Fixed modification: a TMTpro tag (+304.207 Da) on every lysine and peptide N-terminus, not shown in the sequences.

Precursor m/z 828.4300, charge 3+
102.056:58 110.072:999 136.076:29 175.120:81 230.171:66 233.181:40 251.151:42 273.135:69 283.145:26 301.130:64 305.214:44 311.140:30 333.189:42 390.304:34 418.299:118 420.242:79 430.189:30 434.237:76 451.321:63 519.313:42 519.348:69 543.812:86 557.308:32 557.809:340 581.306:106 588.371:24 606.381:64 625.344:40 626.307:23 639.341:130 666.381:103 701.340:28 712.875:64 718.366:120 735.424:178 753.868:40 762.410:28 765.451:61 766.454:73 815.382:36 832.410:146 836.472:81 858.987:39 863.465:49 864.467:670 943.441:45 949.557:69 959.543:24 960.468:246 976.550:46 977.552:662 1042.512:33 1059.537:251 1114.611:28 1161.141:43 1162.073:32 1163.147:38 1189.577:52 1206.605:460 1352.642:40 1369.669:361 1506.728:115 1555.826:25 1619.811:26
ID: ITSEELHYFVQNHFTSAR (high, 99%)
Mods: only the fixed ones
Calculated monoisotopic mass: 2482.2566 Da
Intensity explained: 86%
Bond coverage: 16 of 17
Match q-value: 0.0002
Source protein: Cytochrome b-c1 complex subunit 2, mitochondrial (Uqcrc2, Q9DB77)
Residues: 200-217
Protein's organism: Mus musculus
Measured neutral mass: 2482.268 Da
Fragment annotation:
| m/z | ion |
|---|---|
| 175.120 | y1 |
| 333.189 | y3 |
| 434.237 | y4 |
| 581.306 | y5 |
| 718.366 | y6 |
| 832.410 | y7 |
| 960.468 | y8 |
| 1059.537 | y9 |
| 1206.605 | y10 |
| 1369.669 | y11 |
| 1506.728 | y12 |
| 753.868 | y12^2 |
| 1619.811 | y13 |
| 418.299 | b1 |
| 519.348 | b2 |
| 606.381 | b3 |
| 735.424 | b4 |
| 864.467 | b5 |
| 977.552 | b6 |
| 1114.611 | b7 |
| 557.809 | b7^2 |
| 639.341 | b8^2 |
| 712.875 | b9^2 |
| 762.410 | b10^2 |
| 701.340 | y6-17 |
| 815.382 | y7-17 |
| 943.441 | y8-17 |
| 1042.512 | y9-17 |
| 1189.577 | y10-17 |
| 1352.642 | y11-17 |
| 588.371 | b3-18 |
| 959.543 | b6-18 |
| 390.304 | a1 |
| 836.472 | a5 |
| 949.557 | a6 |
| 251.151 | LH internal |
| 273.135 | HY-28 internal |
| 283.145 | YF-28 internal |
| 301.130 | HY internal |
| 311.140 | YF internal |
| 102.056 | Imm-E |
| 110.072 | Imm-H |
| 136.076 | Imm-Y |
| 305.214 | cleaved tag |

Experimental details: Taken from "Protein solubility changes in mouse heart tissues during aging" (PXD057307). The origin of the sample is Mus musculus. Conditions of this sample: material: heart tissue; fraction: 31. The proteins were cleaved with trypsin. Fragmentation was carried out by HCD, with Q Exactive HF as the instrument.